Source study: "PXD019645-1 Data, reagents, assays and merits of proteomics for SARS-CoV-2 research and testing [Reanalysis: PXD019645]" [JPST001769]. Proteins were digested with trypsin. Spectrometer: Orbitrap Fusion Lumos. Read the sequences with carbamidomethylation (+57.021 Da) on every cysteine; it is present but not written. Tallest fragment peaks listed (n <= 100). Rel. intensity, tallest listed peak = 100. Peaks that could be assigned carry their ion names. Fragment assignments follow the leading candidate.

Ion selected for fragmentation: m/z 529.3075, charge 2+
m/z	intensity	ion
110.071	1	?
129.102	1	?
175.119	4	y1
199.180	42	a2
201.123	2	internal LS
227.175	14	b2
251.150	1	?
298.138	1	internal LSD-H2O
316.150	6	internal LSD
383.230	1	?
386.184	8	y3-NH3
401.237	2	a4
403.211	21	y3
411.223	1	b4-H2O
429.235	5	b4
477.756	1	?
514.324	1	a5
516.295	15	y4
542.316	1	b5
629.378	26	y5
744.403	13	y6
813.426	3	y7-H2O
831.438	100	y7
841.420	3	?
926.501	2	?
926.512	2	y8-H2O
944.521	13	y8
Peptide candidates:
1. LLSDLLPMR [0.99]
PTMs: none
Molecular formula: C47H84N12O13S
Monoisotopic mass: 1056.6002 Da
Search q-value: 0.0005
Neutral mass: 1056.600 Da